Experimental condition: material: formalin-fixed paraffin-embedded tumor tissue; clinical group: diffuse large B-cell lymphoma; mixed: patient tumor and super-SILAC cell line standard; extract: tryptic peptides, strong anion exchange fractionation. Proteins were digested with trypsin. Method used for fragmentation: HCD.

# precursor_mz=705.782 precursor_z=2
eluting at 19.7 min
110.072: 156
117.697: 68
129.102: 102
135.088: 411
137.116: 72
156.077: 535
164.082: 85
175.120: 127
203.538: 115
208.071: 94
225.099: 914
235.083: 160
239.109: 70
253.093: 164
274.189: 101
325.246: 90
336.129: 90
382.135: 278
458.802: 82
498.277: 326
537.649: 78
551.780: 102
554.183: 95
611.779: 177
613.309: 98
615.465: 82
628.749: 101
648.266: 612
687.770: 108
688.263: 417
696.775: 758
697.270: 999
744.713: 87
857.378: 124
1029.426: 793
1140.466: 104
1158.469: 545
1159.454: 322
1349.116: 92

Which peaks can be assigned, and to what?
precursor-NH3^2 (697.270); a(2) (225.099); y(9) (1029.426); precursor-H2O^2 (696.775); y(11)^2 (648.266); y(10) (1158.469); y(4) (498.277); b(3) (382.135); b(2) (253.093); b(2)-H2O (235.083); immonium H (110.072); y(1) (175.120); y(7) (857.378); y(10)-H2O (1140.466); y(2) (274.189); y(5) (613.309); b(5) (554.183)

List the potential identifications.
N[+0.9840]HEGDEDDSHVR - 99%

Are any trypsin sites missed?
No.

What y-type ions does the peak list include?
y1, y2, y4, y5, y7, y9, y10 and y11.

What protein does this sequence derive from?
E3 ubiquitin-protein ligase CHIP (STUB1, Q9UNE7), residues 183 to 194.

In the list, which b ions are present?
b2, b3 and b5.